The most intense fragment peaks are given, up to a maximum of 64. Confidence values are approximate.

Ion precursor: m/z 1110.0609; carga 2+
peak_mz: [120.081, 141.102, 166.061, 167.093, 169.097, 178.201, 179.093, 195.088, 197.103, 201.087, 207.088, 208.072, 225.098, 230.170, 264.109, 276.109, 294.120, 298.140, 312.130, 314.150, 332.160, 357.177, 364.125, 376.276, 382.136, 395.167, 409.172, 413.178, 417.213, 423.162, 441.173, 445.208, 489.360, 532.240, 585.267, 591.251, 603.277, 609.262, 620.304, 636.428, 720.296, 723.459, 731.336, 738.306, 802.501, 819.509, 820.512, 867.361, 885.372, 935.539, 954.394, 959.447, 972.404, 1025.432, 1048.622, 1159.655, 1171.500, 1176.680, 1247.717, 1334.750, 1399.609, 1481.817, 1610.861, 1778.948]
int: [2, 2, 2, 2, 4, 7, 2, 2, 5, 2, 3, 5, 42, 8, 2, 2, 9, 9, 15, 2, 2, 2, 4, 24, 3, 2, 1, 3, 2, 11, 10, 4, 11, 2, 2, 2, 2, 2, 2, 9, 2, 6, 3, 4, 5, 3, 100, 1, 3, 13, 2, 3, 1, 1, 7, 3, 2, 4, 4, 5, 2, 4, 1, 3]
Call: SHSEPAEFSAQLDPSFIK[+229.1629]
Match confidence: 0.99
Mods: a TMT 6/10/11-plex tag on K18
Chemical formula: C97[13C]4H152N23[15N]O32
Theoretical neutral mass: 2218.1109 Da
Cleavages seen: 15 of 17
Organism: Mus musculus
Observed mass: 2218.107 Da
Stretches of unproven order: S1-H2, P5-A6
Assigned peaks: {"immonium F": 120.081, "internal-PA-CO": 141.102, "internal-PA": 169.097, "a2": 197.103, "internal-AE": 201.087, "b2-H2O": 207.088, "b2": 225.098, "whole tag": 230.170, "b3-H2O": 294.120, "internal-EPA": 298.140, "b3": 312.130, "internal-PSF-H2O": 314.150, "internal-PSF": 332.160, "internal-QLD": 357.177, "y1": 376.276, "a4": 413.178, "b4-H2O": 423.162, "b4": 441.173, "internal-PAEF": 445.208, "y2": 489.360, "internal-PAEFS": 532.240, "b6-H2O": 591.251, "internal-PAEFSA": 603.277, "b6": 609.262, "y3": 636.428, "b7-H2O": 720.296, "y4": 723.459, "b7": 738.306, "y5-H2O": 802.501, "y5": 820.512, "b8-H2O": 867.361, "b8": 885.372, "y6": 935.539, "b9-H2O": 954.394, "b9": 972.404, "b10-H2O": 1025.432, "y7": 1048.622, "y8-NH3": 1159.655, "b11": 1171.500, "y8": 1176.680, "y9": 1247.717, "y10": 1334.750, "b13": 1399.609, "y11": 1481.817, "y12": 1610.861, "y14": 1778.948}

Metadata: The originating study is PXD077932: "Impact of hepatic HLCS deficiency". Sample: Mus musculus. Recorded for this sample: run type: fraction series; material: liver; genotype: Hlcs floxed; time: 24 h fasted; tmt mix: eGFP-injected control and iCre-injected Hlcs liver knockout; fraction: 17. enzyme=trypsin. Fragmentation was carried out by HCD, with Orbitrap Fusion Lumos as the instrument.